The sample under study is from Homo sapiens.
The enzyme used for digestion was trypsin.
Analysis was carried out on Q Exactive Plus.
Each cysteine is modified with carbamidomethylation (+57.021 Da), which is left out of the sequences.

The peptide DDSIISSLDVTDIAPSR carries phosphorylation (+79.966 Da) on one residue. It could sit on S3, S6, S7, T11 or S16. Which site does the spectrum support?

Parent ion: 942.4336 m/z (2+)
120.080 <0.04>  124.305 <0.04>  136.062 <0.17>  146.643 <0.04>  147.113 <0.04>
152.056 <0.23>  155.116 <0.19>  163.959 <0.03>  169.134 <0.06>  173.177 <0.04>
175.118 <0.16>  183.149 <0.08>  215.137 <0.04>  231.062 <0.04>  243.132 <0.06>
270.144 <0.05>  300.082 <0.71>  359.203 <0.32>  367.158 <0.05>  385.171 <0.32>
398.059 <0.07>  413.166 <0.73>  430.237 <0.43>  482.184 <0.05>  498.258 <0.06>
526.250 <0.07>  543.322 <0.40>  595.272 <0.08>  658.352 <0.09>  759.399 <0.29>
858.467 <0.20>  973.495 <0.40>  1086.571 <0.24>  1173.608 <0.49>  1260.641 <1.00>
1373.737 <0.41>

site: S3 | peptide: DDS(ph)IISSLDVTDIAPSR. The assignment to S3 agrees with b(3) at 398.059, y(12) at 1260.641 and y(13) at 1373.737, while the assignment to S6 does not. y(11) at 1173.608, y(12) at 1260.641 and y(13) at 1373.737 will fit S3 but will not fit S7. Supporting ion data: y(11) at 1173.608, y(12) at 1260.641 and y(13) at 1373.737. Fit: S3, not T11.

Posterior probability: 0.99
Explained peaks:
175.118 y(1)
359.203 y(3)
430.237 y(4)
543.322 y(5)
658.352 y(6)
759.399 y(7)
858.467 y(8)
973.495 y(9)
1086.571 y(10)
1173.608 y(11)
1260.641 y(12)
1373.737 y(13)
231.062 b(2)
398.059 b(3)
300.082 b(3)-H3PO4
413.166 b(4)-H3PO4
526.250 b(5)-H3PO4